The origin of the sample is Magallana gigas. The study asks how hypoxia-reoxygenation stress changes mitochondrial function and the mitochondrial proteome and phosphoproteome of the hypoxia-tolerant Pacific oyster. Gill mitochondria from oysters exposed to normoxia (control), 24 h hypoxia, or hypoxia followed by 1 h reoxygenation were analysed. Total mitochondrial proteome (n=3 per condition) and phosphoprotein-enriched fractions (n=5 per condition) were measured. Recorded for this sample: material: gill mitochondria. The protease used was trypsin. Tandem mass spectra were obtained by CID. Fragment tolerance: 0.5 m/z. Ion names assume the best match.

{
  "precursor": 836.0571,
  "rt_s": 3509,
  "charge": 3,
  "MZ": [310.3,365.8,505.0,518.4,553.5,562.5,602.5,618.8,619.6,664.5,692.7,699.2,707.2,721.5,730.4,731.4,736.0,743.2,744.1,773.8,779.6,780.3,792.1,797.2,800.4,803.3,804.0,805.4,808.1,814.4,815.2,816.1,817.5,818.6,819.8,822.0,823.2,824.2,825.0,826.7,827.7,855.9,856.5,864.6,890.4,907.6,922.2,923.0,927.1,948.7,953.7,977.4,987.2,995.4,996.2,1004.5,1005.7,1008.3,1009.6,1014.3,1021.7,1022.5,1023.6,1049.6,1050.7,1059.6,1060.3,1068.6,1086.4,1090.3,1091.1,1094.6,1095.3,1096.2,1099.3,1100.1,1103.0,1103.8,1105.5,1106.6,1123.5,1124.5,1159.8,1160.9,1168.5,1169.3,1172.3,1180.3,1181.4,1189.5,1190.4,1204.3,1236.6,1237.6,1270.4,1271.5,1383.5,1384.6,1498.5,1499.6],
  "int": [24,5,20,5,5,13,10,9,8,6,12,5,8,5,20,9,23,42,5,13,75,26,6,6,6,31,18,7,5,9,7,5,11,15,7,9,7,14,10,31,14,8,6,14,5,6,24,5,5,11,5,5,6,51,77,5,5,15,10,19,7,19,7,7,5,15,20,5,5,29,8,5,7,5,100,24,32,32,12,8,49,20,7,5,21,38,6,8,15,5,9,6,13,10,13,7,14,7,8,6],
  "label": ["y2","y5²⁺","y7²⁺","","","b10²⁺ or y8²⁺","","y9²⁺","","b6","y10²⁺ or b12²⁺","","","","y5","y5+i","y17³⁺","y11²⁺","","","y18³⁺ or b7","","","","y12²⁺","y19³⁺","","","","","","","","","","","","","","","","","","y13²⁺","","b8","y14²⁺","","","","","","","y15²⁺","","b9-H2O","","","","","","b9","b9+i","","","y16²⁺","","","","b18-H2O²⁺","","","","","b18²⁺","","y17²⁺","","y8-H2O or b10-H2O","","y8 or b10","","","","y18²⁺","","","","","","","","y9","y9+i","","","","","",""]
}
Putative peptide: VAMSKFDQDTFIDYDKYEYK
Confidence: 99%
Calculated mass: 2505.1410 Da
Precursor mass error: +3.4 ppm
Explained intensity: 48%
Bonds covered: 13 of 19
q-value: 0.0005
Order not fixed by the main ion series: T10-F11, I12-D13, Y14-D15, K16-E18, Y19-K20